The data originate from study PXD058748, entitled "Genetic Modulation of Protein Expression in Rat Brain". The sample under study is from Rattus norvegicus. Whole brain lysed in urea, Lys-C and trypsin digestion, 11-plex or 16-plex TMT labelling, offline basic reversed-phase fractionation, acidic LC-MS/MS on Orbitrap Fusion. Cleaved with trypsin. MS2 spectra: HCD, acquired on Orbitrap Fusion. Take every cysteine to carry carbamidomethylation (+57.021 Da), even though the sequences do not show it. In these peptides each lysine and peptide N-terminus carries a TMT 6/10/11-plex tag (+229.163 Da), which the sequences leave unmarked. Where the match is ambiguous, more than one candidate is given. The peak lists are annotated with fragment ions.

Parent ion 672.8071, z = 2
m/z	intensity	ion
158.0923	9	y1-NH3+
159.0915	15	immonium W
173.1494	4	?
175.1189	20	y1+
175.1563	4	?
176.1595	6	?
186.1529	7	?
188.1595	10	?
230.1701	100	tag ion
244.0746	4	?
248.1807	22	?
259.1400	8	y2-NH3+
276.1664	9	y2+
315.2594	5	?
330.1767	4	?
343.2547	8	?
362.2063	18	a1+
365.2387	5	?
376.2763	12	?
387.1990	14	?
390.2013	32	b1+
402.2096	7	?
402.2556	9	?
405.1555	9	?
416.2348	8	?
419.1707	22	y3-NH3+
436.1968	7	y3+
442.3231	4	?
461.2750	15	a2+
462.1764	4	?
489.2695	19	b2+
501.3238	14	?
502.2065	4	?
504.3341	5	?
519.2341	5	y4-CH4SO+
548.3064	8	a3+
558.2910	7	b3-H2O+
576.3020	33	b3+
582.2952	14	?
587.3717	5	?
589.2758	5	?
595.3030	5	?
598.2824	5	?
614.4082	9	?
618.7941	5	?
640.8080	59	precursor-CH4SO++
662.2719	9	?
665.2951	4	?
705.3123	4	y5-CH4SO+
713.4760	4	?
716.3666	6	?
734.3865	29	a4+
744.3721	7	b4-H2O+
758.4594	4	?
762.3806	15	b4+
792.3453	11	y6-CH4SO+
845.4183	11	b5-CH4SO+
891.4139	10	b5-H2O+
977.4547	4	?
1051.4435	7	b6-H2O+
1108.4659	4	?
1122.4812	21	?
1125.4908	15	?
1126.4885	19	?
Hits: {"CVSWM[+15.9949]CTR": 0.99}
Formula: C52[13C]4H90N15[15N]O16S3
Calculated monoisotopic mass: 1343.5987 Da
Precursor mass error: +0.7 ppm
Share of listed intensity explained: 61%
Bonds covered: 7 of 7
Stretches of unproven order: none